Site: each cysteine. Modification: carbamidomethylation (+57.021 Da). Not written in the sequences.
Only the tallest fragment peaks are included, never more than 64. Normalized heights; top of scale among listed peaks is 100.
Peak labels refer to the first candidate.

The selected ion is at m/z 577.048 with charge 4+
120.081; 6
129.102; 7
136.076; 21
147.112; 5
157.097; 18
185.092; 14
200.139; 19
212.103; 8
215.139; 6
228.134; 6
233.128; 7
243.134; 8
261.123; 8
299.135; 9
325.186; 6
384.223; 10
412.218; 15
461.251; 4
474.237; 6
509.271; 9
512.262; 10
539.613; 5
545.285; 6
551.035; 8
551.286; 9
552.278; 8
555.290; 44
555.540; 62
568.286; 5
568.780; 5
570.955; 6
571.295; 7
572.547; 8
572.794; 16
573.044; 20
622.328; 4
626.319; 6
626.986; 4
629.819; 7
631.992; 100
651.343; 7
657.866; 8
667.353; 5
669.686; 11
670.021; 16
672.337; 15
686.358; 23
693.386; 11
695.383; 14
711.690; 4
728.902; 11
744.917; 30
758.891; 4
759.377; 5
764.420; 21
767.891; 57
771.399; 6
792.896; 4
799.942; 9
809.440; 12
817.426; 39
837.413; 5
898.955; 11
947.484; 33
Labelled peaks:
147.112 → y1
552.278 → y4
651.343 → y5
837.413 → y7
629.819 → y10^2+
686.358 → y11^2+
767.891 → y12^2+
512.262 → y12^3+
817.426 → y13^2+
545.285 → y13^3+
898.955 → y14^2+
947.484 → y15^2+
631.992 → y15^3+
669.686 → y16^3+
555.290 → y18^4+
185.092 → b2
299.135 → b3
412.218 → b4
509.271 → b5
672.337 → b6
771.399 → b7
129.102 → y1-H2O
474.237 → y8-H2O^2+
758.891 → y12-H2O^2+
759.377 → y12-NH3^2+
157.097 → a2
384.223 → a4
572.547 → precursor-H2O^4+
572.794 → precursor-NH3^4+
200.139 → internal NI-CO
212.103 → internal PN
228.134 → internal NI
233.128 → internal PY-CO
261.123 → internal PY
325.186 → internal PNI
136.076 → immonium Y
555.540 → y18^4+ isotope
573.044 → precursor-NH3^4+ isotope
670.021 → y16^3+ isotope
Best hit: SPNIPYVYIRHQGEVQNYK - 99%
Modifications: none; Chemical formula: C105H157N29O30; Stretches of unproven order: R10-Q12, G13-E14, Q16-Y18

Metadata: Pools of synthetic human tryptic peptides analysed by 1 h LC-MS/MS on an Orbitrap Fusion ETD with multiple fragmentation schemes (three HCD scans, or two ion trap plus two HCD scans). Recorded for this sample: run type: standard. The method of fragmentation was HCD. The peptides are synthetic standards.